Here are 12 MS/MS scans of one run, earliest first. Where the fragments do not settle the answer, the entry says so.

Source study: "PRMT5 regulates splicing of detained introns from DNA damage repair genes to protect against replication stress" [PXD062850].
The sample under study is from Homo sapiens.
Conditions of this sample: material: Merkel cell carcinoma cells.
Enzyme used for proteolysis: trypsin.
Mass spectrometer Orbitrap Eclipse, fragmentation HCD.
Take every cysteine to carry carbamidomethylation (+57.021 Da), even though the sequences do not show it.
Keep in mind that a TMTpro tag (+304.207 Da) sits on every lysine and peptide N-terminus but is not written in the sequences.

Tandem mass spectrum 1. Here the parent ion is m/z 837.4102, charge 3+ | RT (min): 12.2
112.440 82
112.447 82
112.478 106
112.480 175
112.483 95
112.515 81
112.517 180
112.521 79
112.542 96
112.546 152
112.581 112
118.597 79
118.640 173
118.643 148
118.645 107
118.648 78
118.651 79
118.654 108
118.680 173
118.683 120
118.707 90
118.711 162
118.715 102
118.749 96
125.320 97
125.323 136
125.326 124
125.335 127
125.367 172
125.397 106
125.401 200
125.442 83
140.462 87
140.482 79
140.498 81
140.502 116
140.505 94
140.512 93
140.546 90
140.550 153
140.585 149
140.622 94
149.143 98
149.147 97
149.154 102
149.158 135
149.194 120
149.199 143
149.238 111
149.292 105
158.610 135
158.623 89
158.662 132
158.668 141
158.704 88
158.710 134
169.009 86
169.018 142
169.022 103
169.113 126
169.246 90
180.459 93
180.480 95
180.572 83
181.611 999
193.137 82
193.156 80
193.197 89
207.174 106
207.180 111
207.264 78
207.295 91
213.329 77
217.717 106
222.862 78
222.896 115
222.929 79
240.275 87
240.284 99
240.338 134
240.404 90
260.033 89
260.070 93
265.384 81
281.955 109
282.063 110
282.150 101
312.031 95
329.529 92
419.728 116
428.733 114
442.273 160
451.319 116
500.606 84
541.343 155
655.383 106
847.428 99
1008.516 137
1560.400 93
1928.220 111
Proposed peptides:
1. HVNSNQCLDEPSEEDK picked at isotope +1	0.60
Fragment ions: b5-H2O++ 419.728 | b5++ 428.733 | b1 442.273 | y1 451.319 | b2 541.343 | b3 655.383 | y6 1008.516

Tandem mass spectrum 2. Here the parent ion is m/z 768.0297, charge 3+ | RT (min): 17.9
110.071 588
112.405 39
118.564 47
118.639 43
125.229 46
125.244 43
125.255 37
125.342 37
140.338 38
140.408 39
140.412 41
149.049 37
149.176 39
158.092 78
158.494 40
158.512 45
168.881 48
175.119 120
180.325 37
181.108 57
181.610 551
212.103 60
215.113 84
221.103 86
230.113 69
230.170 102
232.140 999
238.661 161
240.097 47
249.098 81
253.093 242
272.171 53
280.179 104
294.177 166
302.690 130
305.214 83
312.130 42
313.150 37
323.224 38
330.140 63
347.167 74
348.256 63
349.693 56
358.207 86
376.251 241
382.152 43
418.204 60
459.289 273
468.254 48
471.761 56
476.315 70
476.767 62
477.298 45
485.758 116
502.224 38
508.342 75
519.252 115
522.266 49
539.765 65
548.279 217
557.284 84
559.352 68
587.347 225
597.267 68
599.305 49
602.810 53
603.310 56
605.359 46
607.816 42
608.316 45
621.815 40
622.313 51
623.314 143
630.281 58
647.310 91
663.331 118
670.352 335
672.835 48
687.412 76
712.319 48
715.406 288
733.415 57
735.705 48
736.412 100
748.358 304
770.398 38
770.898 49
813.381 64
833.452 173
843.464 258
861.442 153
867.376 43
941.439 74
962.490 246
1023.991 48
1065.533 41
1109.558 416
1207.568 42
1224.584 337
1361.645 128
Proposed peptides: no confident match

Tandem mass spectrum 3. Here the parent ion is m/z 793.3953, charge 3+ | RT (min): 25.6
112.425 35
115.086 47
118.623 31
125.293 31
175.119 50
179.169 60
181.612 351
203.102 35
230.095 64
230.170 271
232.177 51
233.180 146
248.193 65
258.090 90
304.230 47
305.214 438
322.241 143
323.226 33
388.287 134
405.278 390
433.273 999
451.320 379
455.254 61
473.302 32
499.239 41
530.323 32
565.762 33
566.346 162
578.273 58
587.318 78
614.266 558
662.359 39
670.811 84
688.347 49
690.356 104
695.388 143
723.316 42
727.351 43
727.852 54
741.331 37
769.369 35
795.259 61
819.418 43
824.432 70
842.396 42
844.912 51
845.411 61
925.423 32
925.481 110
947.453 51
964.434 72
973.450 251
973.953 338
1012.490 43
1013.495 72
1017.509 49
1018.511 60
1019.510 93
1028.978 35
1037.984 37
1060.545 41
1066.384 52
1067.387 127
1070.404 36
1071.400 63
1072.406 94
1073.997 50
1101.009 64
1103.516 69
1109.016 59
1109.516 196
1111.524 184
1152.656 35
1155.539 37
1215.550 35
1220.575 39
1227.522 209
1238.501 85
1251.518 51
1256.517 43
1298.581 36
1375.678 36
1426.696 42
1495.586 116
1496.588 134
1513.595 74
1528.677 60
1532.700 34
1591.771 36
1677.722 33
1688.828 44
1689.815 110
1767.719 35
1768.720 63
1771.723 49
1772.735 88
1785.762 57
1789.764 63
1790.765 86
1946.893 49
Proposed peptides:
1. QPCPSESDIITEEDK and a sodium ion in place of a proton (+21.982 Da), position not fixed by the fragments	0.90
Fragment ions: intact tag 305.214 | a1 405.278 | b1 433.273 | y1 451.320 | b2 530.323 | y2 566.346 | a3 662.359 | y9++ 688.347 | b3 690.356 | y3 695.388 | y4 824.432 | y12++ 844.912 | y12++ iso1 845.411 | y5 925.481 | y14++ 973.450 | y14++ iso1 973.953 | b8 1227.522 | y9 1375.678 | y11 1591.771 | y12 1688.828

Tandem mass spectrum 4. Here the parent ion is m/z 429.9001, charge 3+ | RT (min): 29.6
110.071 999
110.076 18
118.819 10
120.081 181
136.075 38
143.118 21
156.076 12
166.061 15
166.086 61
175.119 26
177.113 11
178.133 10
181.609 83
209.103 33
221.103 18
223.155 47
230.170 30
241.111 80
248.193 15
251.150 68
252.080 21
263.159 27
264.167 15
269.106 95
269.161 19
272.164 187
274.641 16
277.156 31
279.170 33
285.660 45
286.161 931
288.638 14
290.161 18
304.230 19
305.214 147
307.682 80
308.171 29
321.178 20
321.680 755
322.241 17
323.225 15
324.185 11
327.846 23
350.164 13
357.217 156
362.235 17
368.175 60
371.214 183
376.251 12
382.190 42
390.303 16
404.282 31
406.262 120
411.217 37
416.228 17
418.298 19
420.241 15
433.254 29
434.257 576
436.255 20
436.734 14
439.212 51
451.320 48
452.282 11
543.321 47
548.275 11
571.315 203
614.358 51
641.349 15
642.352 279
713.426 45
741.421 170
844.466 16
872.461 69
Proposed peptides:
1. EHAVMHLF	0.99
PTMs: only the fixed ones
Bonds covered: 7 of 7
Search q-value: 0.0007
Fragment ions: H immonium 110.071 | F immonium 120.081 | y1 166.086 | int. HA 209.103 | int. HL-CO 223.155 | int. MH-CO 241.111 | int. HL 251.150 | int. MH 269.106 | b2-H2O++ 277.156 | y2 279.170 | b2++ 286.161 | intact tag 305.214 | int. HAV 308.171 | b3++ 321.680 | int. VMH 368.175 | b4++ 371.214 | int. MHL 382.190 | a1 406.262 | y3 416.228 | b1 434.257 | b5++ 436.734 | int. HAVM 439.212 | a2 543.321 | b2 571.315 | a3 614.358 | b3 642.352 | a4 713.426 | b4 741.421 | a5 844.466 | b5 872.461

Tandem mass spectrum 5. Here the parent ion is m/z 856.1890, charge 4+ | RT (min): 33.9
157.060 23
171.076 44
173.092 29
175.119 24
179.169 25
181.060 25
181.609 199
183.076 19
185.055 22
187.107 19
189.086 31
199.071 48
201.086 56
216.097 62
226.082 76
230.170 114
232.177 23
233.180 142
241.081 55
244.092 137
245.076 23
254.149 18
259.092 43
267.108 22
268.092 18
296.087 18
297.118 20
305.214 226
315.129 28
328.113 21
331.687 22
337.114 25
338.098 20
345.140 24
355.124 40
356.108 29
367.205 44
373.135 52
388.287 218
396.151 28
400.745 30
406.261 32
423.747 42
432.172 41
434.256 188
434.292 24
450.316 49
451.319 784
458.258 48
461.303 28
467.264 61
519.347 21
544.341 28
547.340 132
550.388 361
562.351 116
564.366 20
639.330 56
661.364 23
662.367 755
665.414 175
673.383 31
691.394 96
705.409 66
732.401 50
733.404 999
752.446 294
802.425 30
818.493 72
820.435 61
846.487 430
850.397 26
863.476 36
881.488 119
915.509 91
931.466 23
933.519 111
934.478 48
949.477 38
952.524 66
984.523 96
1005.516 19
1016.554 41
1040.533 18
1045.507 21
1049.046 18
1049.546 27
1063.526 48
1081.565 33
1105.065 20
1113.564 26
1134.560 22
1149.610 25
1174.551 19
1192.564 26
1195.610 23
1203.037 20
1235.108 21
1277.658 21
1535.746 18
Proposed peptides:
1. ELDAISTNEEEKEENEAESDVK picked at isotope +1	0.99
PTMs: only the fixed ones
Bonds covered: 18 of 21
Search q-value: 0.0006
Fragment ions: int. ST-H2O 171.076 | int. EA-CO 173.092 | int. EA-H2O 183.076 | int. ST 189.086 | int. EA 201.086 | int. TN 216.097 | int. NE-H2O 226.082 | int. EE-H2O 241.081 | int. NE 244.092 | int. EE 259.092 | int. NEA-H2O 297.118 | intact tag 305.214 | int. NEA 315.129 | int. TNE 345.140 | int. NEE-H2O 355.124 | int. NEE 373.135 | a1 406.261 | int. STNE 432.172 | b1 434.256 | y1-NH3 434.292 | y1 451.319 | a2 519.347 | int. EK-H2O 544.341 | b2 547.340 | y2 550.388 | int. EK 562.351 | b3 662.367 | y3 665.414 | int. EEK-H2O 673.383 | int. EEK 691.394 | a4 705.409 | b4 733.404 | y4 752.446 | a5 818.493 | int. EEEK 820.435 | b5 846.487 | y5-H2O 863.476 | y5 881.488 | b6-H2O 915.509 | b6 933.519 | y6 952.524 | b12++ 984.523 | b7-H2O 1016.554 | b13-NH3++ 1040.533 | b13++ 1049.046 | b13++ iso1 1049.546 | y7 1081.565 | b14++ 1113.564 | y8 1195.610 | b16++ 1235.108 | b9 1277.658 | b11 1535.746

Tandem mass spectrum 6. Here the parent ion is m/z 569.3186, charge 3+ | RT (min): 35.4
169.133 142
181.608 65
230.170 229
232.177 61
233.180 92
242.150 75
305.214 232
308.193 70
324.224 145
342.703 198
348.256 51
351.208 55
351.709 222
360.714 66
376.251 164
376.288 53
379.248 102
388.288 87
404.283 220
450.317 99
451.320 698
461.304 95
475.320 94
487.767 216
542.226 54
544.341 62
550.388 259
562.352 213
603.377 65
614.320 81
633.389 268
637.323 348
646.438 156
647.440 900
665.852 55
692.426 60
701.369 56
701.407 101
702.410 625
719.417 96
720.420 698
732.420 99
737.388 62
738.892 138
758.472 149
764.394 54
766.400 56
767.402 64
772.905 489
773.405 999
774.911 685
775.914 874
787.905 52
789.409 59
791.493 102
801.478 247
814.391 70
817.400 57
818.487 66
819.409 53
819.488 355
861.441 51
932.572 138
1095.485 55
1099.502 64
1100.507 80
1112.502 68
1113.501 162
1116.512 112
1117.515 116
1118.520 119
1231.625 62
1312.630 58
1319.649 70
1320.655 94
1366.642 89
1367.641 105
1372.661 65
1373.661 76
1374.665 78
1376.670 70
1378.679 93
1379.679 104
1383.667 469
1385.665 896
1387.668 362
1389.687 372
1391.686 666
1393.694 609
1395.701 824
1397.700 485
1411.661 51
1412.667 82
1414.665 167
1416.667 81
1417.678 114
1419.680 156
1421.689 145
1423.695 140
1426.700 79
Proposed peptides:
1. AVQEIMQEK + a sodium ion in place of a proton (+21.982 Da) (site open)	0.30
Fragment ions: intact tag 305.214 | a1 348.256 | b1 376.251 | y1 451.320 | b2 475.320 | y5++ 487.767 | b3 603.377 | y8++ 665.852 | b4 732.420 | y4 861.441 | y7 1231.625

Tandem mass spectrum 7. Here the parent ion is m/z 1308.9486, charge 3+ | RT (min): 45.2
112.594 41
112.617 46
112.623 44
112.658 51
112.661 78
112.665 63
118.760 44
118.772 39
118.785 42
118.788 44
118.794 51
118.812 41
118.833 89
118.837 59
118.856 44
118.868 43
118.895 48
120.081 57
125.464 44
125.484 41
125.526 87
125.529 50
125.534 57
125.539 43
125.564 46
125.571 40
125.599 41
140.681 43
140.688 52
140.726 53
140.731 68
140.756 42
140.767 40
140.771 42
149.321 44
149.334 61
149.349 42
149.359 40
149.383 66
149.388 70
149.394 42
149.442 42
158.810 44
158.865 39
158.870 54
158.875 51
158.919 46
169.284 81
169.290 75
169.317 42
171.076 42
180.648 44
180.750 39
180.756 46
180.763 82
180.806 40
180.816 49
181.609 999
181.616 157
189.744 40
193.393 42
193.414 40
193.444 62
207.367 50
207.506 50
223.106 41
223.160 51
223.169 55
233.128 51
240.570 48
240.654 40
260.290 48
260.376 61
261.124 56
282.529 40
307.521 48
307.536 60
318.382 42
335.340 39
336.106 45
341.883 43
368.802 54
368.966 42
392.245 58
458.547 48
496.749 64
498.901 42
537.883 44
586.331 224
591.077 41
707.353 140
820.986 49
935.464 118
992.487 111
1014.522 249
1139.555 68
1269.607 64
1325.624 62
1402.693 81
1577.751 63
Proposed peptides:
1. SGEELDGFEGEASSTSMISGASSPYQPTTEPVSQR picked at isotope +2	0.90
PTMs: only the fixed ones
Bonds covered: 9 of 34
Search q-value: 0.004
Fragment ions: F immonium 120.081 | b1 392.245 | y5 586.331 | b4 707.353 | b6 935.464 | b7 992.487 | y9 1014.522 | b8 1139.555 | b10 1325.624 | y12 1402.693

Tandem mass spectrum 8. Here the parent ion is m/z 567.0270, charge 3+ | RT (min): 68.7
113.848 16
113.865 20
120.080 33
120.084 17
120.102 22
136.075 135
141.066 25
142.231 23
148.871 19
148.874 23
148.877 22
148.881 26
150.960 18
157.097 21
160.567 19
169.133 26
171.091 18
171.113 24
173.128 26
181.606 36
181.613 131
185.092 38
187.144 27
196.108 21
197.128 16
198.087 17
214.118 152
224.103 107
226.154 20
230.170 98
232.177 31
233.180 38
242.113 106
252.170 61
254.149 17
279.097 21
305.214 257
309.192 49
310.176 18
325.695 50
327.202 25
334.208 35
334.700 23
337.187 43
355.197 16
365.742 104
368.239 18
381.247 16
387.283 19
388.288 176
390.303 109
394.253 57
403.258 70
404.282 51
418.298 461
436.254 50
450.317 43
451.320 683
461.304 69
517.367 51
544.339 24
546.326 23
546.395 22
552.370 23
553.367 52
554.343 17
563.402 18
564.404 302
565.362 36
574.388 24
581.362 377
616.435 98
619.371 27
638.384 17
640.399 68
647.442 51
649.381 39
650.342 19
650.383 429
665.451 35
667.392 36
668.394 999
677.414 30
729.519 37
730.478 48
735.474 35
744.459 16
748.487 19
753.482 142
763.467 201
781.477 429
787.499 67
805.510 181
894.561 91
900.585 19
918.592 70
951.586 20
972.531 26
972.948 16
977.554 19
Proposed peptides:
1. LYSILGT[Dehydrated]TLK	0.65
2. LYSILGTT[Dehydrated]LK	0.25
Same sequence; the site is what is uncertain.
Fragment ions for the first candidate: Y immonium 136.075 | int. GT[Dehydrated] 141.066 | int. T[Dehydrated]T-CO 157.097 | int. LG 171.113 | int. T[Dehydrated]T 185.092 | int. GT[Dehydrated]T-H2O 224.103 | int. GT[Dehydrated]T 242.113 | int. LGT[Dehydrated] 254.149 | intact tag 305.214 | int. LGT[Dehydrated]T 355.197 | y4-H2O++ 365.742 | a1 390.303 | y5-H2O++ 394.253 | y5++ 403.258 | b1 418.298 | y1 451.320 | y2-H2O 546.395 | a2 553.367 | y2 564.404 | b2 581.362 | a3 640.399 | y3-H2O 647.442 | b3-H2O 650.383 | y3 665.451 | b3 668.394 | y4-H2O 730.478 | y4 748.487 | a4 753.482 | b4-H2O 763.467 | b4 781.477 | y5-H2O 787.499 | y5 805.510 | b5 894.561 | y6-H2O 900.585 | y6 918.592 | b6 951.586

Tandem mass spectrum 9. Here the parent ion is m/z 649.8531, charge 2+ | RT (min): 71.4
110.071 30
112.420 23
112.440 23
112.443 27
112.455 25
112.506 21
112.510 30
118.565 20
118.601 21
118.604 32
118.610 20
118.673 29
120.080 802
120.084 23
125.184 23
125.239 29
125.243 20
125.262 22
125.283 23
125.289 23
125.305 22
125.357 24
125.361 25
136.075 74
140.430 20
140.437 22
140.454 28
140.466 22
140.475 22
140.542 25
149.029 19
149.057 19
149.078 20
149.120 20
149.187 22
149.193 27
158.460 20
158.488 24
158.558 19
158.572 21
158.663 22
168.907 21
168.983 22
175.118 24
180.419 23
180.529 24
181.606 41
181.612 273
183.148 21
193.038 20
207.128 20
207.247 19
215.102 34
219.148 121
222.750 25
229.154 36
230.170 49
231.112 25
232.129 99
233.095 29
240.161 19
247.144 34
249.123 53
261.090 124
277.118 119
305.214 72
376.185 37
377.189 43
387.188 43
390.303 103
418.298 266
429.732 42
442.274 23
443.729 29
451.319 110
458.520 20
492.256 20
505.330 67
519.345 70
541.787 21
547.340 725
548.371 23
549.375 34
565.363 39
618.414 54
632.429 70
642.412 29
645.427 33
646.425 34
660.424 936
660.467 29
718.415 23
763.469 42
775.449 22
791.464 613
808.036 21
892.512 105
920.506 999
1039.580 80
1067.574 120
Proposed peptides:
1. LEIMEFVN	0.95
PTMs: only the fixed ones
Bonds covered: 6 of 7
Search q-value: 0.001
Fragment ions: F immonium 120.080 | y2-NH3 215.102 | int. FV-CO 219.148 | y2 232.129 | int. ME-CO 233.095 | int. FV 247.144 | int. EF-CO 249.123 | int. ME 261.090 | int. EF 277.118 | intact tag 305.214 | int. EFV 376.185 | a1 390.303 | b1 418.298 | a2 519.345 | b2 547.340 | a3 632.429 | b3-H2O 642.412 | b3 660.424 | a4 763.469 | b4 791.464 | a5 892.512 | b5 920.506 | a6 1039.580 | b6 1067.574

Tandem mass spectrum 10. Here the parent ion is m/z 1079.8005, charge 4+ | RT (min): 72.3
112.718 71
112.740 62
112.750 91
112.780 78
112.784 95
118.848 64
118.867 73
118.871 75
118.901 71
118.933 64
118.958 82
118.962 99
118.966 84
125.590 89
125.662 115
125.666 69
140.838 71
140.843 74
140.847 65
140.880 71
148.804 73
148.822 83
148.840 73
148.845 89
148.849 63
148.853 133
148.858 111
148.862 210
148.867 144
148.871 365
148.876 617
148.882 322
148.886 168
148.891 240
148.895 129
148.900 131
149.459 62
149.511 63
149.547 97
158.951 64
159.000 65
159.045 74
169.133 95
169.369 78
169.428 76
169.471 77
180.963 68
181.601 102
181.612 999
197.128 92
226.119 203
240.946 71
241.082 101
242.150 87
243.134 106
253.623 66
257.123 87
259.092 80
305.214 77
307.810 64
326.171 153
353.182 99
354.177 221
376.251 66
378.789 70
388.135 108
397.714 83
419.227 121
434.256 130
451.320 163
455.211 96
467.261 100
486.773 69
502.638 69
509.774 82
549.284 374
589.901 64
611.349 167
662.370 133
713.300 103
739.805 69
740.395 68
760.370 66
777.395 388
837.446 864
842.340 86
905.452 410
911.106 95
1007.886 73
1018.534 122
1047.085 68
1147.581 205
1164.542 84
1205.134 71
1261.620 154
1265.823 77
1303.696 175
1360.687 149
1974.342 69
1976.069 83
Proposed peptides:
1. EDLDQLENVPVEEEEELQSQQLLPQQLPECK picked at isotope +1	0.85
PTMs: only the fixed ones
Bonds covered: 14 of 30
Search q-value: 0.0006
Fragment ions: intact tag 305.214 | int. PVE 326.171 | int. PQQ 354.177 | int. EEE 388.135 | y4++ 419.227 | b1 434.256 | y1 451.320 | int. PVEE 455.211 | y5-NH3++ 467.261 | b2 549.284 | y2 611.349 | b3 662.370 | int. PVEEEE 713.300 | y3 740.395 | b4 777.395 | y4 837.446 | b5 905.452 | b6 1018.534 | b7 1147.581 | b8 1261.620 | y8 1303.696 | b9 1360.687

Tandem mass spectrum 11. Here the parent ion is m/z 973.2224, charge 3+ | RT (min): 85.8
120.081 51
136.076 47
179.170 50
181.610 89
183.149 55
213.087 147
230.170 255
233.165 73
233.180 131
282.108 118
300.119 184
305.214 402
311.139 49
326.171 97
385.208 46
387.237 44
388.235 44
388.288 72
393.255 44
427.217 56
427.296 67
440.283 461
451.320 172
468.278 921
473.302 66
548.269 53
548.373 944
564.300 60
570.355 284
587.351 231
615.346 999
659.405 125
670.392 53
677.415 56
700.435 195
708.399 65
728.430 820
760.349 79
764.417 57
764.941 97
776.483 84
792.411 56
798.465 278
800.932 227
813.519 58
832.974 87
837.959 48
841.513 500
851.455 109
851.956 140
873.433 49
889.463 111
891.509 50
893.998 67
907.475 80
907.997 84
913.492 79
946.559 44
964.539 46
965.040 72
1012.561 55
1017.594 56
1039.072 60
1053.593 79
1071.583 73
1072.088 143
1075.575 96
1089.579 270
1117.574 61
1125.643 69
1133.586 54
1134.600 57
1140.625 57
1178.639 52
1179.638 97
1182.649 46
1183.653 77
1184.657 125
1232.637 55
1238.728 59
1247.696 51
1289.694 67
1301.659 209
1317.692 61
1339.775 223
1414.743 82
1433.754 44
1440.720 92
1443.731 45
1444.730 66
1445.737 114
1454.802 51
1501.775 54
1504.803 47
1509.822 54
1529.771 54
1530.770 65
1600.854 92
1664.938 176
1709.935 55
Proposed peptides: unassigned

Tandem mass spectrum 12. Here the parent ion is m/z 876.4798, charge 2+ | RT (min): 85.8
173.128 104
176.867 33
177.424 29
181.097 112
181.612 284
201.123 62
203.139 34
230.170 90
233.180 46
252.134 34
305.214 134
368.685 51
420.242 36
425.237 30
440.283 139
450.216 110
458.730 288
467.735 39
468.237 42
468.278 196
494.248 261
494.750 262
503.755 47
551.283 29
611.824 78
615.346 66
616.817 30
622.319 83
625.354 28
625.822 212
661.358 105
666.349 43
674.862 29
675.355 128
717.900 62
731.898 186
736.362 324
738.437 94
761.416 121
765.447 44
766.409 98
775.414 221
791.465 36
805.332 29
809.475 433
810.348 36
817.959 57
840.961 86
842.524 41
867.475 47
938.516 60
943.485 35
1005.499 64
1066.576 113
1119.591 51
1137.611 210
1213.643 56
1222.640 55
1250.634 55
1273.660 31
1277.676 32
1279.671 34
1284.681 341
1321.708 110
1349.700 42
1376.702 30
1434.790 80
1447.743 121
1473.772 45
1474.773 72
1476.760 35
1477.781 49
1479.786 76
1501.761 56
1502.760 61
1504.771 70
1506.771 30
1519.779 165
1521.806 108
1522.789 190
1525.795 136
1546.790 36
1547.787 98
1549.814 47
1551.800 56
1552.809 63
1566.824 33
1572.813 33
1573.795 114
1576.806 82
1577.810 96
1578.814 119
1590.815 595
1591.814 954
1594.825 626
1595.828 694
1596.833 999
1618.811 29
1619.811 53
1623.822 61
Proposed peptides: no confident match